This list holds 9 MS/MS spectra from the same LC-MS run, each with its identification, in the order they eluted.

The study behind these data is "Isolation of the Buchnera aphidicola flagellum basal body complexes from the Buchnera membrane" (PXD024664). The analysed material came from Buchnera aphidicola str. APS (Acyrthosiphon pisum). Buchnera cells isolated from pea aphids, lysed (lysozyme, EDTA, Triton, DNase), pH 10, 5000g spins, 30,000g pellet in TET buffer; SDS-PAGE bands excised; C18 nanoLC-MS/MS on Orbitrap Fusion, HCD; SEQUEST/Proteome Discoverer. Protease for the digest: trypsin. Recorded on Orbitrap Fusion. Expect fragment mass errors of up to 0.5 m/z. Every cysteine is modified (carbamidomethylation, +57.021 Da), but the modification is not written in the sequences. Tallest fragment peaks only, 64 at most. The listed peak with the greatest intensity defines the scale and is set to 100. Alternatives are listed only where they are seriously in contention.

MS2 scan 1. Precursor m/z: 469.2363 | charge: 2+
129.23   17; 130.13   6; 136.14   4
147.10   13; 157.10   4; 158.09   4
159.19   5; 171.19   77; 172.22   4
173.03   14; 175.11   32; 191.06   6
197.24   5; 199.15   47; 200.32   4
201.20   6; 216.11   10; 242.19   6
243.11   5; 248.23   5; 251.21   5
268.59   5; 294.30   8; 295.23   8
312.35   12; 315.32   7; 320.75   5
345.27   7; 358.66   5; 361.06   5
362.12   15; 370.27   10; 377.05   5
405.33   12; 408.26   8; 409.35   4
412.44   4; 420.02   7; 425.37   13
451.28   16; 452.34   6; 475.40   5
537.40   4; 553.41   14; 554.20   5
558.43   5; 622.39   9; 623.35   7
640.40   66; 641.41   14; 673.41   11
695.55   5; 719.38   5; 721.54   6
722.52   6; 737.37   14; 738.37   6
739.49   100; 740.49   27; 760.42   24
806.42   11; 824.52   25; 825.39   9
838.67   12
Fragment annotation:
ion	m/z
y1-H2O	129.23
y1	147.10
a2	173.03
b2	201.20
y2	248.23
y3-NH3	345.27
y3	362.12
y4	475.40
y5	622.39
b6-NH3	673.41
y6-H2O	719.38
y6	737.37
y6 13C	738.37
y7-H2O	806.42
y7	824.52
y7 13C	825.39
Candidate peptides:
1. ISDM[Oxidation]INTK [high]
PTMs: oxidation on M4
Precursor error: -0.6 ppm
Bond coverage: 7 of 7
Source protein: Flagellar P-ring protein (flgI, P57426)
Protein positions: 207-214
Precursor neutral mass: 936.458 Da

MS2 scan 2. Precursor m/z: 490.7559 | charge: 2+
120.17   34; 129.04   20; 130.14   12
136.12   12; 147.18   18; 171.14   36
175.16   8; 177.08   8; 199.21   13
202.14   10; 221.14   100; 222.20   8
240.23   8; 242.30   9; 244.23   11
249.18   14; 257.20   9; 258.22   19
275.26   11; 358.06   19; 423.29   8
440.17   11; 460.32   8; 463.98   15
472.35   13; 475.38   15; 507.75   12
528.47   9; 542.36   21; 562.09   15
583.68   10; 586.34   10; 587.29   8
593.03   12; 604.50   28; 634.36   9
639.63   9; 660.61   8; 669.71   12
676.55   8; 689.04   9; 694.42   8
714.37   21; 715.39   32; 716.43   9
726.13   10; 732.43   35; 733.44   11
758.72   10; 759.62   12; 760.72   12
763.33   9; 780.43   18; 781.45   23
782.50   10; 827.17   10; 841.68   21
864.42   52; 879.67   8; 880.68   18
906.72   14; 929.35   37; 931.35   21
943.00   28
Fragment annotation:
ion	m/z
immonium F	120.17
y1	147.18
a2	221.14
b2	249.18
y2-H2O	257.20
y2-NH3	258.22
y2	275.26
y4	475.38
y5-H2O	586.34
y5	604.50
y6-NH3	715.39
y6-NH3 13C	716.43
y6	732.43
y6 13C	733.44
Candidate peptides:
1. TFQESIQK [very high]
PTMs: none
Precursor error: -0.2 ppm
Bond coverage: 5 of 7
Source protein: Carbamoyl phosphate synthase large chain (carB, P57244)
Protein positions: 390-397
Precursor neutral mass: 979.497 Da

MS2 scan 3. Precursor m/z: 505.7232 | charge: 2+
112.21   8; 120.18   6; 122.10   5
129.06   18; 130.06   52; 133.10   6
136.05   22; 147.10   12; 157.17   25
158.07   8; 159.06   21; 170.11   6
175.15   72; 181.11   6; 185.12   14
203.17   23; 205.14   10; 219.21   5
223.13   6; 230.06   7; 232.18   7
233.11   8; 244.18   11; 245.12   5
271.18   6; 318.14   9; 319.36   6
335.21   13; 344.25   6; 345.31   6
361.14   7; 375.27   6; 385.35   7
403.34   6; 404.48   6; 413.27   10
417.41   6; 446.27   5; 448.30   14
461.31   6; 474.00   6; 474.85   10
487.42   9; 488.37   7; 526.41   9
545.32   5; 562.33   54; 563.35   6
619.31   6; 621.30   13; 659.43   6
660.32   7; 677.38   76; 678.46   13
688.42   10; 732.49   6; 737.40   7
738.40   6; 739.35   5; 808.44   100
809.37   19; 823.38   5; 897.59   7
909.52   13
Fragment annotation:
ion	m/z
y1-H2O	157.17
y1 or a2	175.15
b2-H2O	185.12
b2	203.17
y2-NH3	318.14
y2	335.21
y3	448.30
y4	562.33
y5-NH3	660.32
y5	677.38
y5 13C	678.46
y6	808.44
y6 13C	809.37
y7	909.52
Candidate peptides:
1. TTMDNLCR [very high]
PTMs: only the fixed ones
Precursor error: -0.3 ppm
Bond coverage: 6 of 7
Source protein: 2-isopropylmalate synthase (leuA, Q9ZEY8)
Protein positions: 146-153
Precursor neutral mass: 1009.432 Da

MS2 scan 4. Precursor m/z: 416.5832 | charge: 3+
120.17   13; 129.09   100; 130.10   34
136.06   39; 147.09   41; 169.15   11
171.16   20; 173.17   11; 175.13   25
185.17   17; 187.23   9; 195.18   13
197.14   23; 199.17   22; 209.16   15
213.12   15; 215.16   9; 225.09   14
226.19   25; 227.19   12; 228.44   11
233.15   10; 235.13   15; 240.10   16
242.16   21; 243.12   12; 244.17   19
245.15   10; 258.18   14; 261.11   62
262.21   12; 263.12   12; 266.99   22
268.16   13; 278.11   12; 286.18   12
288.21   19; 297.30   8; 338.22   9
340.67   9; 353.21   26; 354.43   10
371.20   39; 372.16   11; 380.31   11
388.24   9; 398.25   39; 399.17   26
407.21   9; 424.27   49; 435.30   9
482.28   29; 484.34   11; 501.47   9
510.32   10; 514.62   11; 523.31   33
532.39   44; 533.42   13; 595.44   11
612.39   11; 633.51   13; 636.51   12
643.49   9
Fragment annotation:
ion	m/z
y1-H2O	129.09
immonium Y	136.06
y1	147.09
b2-NH3	225.09
b2	242.16
y2	261.11
b3-H2O	353.21
b3	371.20
b3 13C	372.16
y3-NH3	407.21
y3	424.27
b4	484.34
y4	523.31
b5	612.39
Candidate peptides:
1. IKELQLVYNK [very high]
PTMs: none
Precursor error: -0.6 ppm
Bond coverage: 8 of 9
Source protein: ATP synthase gamma chain (atpG, P57123)
Protein positions: 258-267
Precursor neutral mass: 1246.728 Da

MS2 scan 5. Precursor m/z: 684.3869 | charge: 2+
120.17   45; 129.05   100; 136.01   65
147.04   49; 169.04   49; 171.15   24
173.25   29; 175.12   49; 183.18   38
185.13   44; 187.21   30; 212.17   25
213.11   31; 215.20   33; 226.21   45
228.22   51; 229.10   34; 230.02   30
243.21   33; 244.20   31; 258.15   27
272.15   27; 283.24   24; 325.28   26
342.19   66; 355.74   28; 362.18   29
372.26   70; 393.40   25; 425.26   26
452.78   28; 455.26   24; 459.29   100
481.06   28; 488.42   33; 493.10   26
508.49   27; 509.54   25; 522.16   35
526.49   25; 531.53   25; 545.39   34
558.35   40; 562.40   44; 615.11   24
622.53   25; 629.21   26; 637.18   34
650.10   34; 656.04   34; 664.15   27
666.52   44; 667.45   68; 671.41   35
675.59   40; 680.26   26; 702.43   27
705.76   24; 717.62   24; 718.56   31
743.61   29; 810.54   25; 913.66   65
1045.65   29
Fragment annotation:
ion	m/z
y1	147.04
b2	228.22
y2-NH3	258.15
b3-NH3	325.28
b3	342.19
y3	372.26
b4	455.26
y4	459.29
y5	558.35
y6	671.41
parent-H2O^2+	675.59
b7	810.54
y8	913.66
Candidate peptides:
1. INNLNQIVSPQK [very high]
PTMs: none
Precursor error: +1.7 ppm
Bond coverage: 8 of 11
Source protein: Ribosome-binding ATPase YchF (ychF, P57288)
Protein positions: 51-62
Precursor neutral mass: 1366.759 Da

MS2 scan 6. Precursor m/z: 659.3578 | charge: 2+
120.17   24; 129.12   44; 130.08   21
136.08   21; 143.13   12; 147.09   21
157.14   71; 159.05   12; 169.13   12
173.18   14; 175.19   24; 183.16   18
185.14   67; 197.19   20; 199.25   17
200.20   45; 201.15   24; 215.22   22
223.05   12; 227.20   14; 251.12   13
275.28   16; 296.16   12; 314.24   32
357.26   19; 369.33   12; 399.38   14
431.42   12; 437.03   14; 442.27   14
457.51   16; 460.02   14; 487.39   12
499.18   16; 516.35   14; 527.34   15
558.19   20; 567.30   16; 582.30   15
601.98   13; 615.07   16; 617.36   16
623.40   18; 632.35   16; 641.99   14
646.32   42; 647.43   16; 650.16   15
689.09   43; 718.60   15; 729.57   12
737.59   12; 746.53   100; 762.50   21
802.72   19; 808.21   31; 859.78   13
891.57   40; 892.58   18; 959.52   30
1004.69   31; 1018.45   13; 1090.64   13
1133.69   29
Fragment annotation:
ion	m/z
y1-H2O	129.12
y1	147.09
a2	157.14
b2	185.14
y2	275.28
b3-H2O	296.16
b3	314.24
a4	399.38
y4	516.35
y5	647.43
y6	762.50
y7	891.57
y7 13C	892.58
y8	1004.69
y9	1133.69
Candidate peptides:
1. ALEIEDMQLKK [very high]
PTMs: none
Precursor error: +0.0 ppm
Bond coverage: 8 of 10
Source protein: DNA-directed RNA polymerase subunit beta (rpoB, P57146)
Protein positions: 945-955
Precursor neutral mass: 1316.701 Da

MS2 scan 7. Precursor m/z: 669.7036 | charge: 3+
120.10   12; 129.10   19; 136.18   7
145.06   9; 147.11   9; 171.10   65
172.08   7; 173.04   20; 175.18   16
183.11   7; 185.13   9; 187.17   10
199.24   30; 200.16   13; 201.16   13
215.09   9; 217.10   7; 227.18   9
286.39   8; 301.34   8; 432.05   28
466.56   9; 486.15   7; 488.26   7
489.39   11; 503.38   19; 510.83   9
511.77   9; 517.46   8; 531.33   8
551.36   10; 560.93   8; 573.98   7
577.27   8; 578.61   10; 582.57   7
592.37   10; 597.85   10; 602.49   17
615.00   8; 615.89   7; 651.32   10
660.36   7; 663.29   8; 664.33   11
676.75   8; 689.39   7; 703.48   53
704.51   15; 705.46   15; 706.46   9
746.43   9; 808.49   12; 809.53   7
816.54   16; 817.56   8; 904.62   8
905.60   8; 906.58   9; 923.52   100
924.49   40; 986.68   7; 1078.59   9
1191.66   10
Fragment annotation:
ion	m/z
immonium F	120.10
b2	145.06
y1	175.18
y4	503.38
y5	602.49
y6	703.48
y6 13C	704.51
y7	816.54
y7 13C	817.56
y17-NH3^2+ or y17-H2O^2+	923.52
y9	986.68
b11	1078.59
b12	1191.66
Candidate peptides:
1. GSNSANNKFTGLITVTVKR [very high]
PTMs: none
Precursor error: -1.0 ppm
Bond coverage: 8 of 18
Source protein: Flagellar L-ring protein (flgH, P57425)
Protein positions: 142-160
Precursor neutral mass: 2006.089 Da

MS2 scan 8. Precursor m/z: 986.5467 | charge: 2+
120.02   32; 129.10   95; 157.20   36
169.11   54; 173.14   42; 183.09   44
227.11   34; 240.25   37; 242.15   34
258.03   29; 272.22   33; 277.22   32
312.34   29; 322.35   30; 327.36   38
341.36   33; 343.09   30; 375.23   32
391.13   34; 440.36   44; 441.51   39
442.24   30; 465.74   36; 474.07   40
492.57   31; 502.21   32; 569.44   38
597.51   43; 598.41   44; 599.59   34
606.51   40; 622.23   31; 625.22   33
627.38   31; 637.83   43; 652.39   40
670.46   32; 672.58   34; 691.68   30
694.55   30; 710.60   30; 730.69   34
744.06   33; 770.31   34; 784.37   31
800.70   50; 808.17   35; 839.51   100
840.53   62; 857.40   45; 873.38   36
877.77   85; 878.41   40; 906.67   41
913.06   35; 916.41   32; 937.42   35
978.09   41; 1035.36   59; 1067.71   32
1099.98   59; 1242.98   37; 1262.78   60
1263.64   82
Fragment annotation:
ion	m/z
y1-H2O	157.20
b2	242.15
b5	597.51
b6	710.60
b8	906.67
y8	937.42
y11	1262.78
Candidate peptides:
1. IKQINLPVEVSDAIYNR [high]
PTMs: none
Precursor error: -0.0 ppm
Bond coverage: 5 of 16
Source protein: Protein HflC (hflC, P57630)
Protein positions: 185-201
Precursor neutral mass: 1971.079 Da

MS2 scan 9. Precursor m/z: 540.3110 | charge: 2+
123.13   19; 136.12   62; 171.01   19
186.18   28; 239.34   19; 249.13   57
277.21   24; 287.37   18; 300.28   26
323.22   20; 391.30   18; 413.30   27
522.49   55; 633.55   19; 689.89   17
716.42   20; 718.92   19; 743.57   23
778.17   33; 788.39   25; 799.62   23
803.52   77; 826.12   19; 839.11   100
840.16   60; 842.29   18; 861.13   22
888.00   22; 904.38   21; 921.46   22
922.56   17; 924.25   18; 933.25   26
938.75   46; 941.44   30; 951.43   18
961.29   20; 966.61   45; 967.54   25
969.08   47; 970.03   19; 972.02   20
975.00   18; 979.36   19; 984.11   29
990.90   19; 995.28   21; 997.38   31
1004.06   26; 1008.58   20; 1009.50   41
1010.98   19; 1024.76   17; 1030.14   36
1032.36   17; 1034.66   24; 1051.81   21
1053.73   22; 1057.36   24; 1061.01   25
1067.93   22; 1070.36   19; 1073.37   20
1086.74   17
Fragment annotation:
ion	m/z
immonium Y	136.12
a2	249.13
b2	277.21
y3	391.30
y5	633.55
y7	803.52
y8	966.61
y8 13C	967.54
Candidate peptides:
1. IYGLEILMK [high]
PTMs: none
Precursor error: -2.0 ppm
Bond coverage: 4 of 8
Source protein: Bifunctional chorismate mutase/prephenate dehydratase (pheA, P57472)
Protein positions: 260-268
Precursor neutral mass: 1078.607 Da